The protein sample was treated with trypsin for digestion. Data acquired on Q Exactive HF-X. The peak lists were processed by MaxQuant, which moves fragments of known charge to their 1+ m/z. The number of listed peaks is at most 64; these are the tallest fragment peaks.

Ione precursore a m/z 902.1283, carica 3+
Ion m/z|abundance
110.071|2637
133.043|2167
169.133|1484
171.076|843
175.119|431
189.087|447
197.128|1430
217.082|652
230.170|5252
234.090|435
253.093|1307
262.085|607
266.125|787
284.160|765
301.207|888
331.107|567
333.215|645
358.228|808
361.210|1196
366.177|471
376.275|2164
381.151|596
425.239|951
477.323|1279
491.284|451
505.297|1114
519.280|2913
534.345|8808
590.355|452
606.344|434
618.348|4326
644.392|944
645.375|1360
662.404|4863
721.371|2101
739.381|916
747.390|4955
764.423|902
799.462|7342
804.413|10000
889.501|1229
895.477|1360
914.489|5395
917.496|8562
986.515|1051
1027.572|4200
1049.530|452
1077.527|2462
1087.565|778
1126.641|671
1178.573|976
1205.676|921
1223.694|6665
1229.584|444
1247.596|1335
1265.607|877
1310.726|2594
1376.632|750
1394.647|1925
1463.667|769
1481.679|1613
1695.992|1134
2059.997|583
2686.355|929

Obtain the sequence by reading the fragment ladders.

From precursor m/z 902.1283 and charge 3+, the neutral mass comes to 2703.363 Da.

y-ion ladder, read starting at the C-terminus, from H2O plus a proton (19.018):
y1 376.275: +357.257 = K(+229.16)
y2 477.323: +101.048 = T
y3 534.345: +57.022 = G
y4 662.404: +128.059 = Q
y5 799.462: +137.058 = H
y6 914.489: +115.027 = D
y7 1027.572: +113.083 = L/I
y8 1126.641: +99.069 = V
y9 1223.694: +97.053 = P
y10 1310.726: +87.032 = S
MH+ exceeds the last y ion by 1393.64, corresponding to unidentified residues

The b ladder begins at 1.007 (a proton) and is read from the N-terminus:
b1 361.210: +360.203 = M with the terminal +229.16
b3 519.280: +158.070 = a gap that could be A + S, or G + T
b4 618.348: +99.068 = V
b5 747.390: +129.042 = E
b6 804.413: +57.023 = G
b7 917.496: +113.083 = L/I
b8 1077.527: +160.031 = C(+57.02)
b9 1178.573: +101.046 = T
b10 1265.607: +87.034 = S
b11 1394.647: +129.040 = E
b12 1481.679: +87.032 = S

Putting the steps together: [TMT6plex]-M[158.070 Da]VEGLC[Carbamidomethyl]TSESPVLDHQGTK[TMT6plex]. This is not a full sequence. L is written for L/I.

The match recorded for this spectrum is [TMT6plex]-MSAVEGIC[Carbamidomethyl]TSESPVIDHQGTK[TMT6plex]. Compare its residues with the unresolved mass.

158.070: SA, 158.069 by calculation
The peptide's calculated mass is 2703.361 Da.

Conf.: confident, 99%
Marked peaks: 376.275 y1+ +K[TMT6plex] | 477.323 y2+ +T | 534.345 y3+ +G | 662.404 y4+ +Q | 799.462 y5+ +H | 914.489 y6+ +D | 1027.572 y7+ +I | 1126.641 y8+ +V | 1223.694 y9+ +P | 1310.726 y10+ +S | 361.210 b1+ +[TMT6plex]-M | 519.280 b3+ +SA | 618.348 b4+ +V | 747.390 b5+ +E | 804.413 b6+ +G | 917.496 b7+ +I | 1077.527 b8+ +C[Carbamidomethyl] | 1178.573 b9+ +T | 1265.607 b10+ +S | 1394.647 b11+ +E | 1481.679 b12+ +S | 644.392 y4-H2O+ | 645.375 y4-NH3+ | 1205.676 y9-H2O+ | 1247.596 b10-H2O+ | 1376.632 b11-H2O+ | 1463.667 b12-H2O+ | 333.215 a1+ | 491.284 a3+ | 590.355 a4+ | 889.501 a7+ | 1049.530 a8+ | 169.133 int(PV-CO) | 171.076 int(TS-H2O) | 189.087 int(TS) | 197.128 int(PV) | 217.082 int(SE) | 234.090 int(C[Carbamidomethyl]T-CO) | 253.093 int(DH) | 262.085 int(C[Carbamidomethyl]T) | 266.125 int(HQ) | 284.160 int(SPV) | 366.177 int(IDH) | 381.151 int(DHQ) | 425.239 int(PVID) | 110.071 imm. H | 133.043 imm. C(cam) | 230.170 cleaved tag